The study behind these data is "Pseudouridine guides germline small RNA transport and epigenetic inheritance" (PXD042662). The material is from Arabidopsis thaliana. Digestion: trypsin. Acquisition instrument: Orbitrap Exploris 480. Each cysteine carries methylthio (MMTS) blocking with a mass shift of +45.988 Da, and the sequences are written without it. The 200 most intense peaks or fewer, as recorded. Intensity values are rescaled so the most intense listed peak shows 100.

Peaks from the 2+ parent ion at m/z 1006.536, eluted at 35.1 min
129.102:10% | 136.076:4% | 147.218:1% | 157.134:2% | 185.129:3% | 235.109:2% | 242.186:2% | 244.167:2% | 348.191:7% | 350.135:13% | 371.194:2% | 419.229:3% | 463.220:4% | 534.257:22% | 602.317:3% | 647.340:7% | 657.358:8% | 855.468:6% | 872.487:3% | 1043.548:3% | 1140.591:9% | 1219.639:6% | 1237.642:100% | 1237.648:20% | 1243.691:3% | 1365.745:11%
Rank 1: AIYADLKPPTSPTPASTGPK
ID confidence: very strong, 99%
Alternative assignments: none in contention
Mods: none
Elemental formula: C91H146N22O29
Calculated mass: 2011.0626 Da
Neutral mass: 2011.057 Da
Order not shown by the fragments: A1-I2, T10-T13, P14-G18, P19-K20
Annotated peaks:
y2 +PK	244.167
y7	657.358
y11	1043.548
y12 +P	1140.591
y13 +P	1237.642
y14 +K	1365.745
b2 +AI	185.129
b3 +Y	348.191
b4 +A	419.229
b5 +D	534.257
b6 +L	647.340
b8 +KP	872.487
y1-H2O	129.102
y13-H2O	1219.639
b12-NH3	1237.648
a2	157.134
int. YA	235.109
int. LK	242.186
int. YAD	350.135
int. IYAD	463.220
Imm-Y	136.076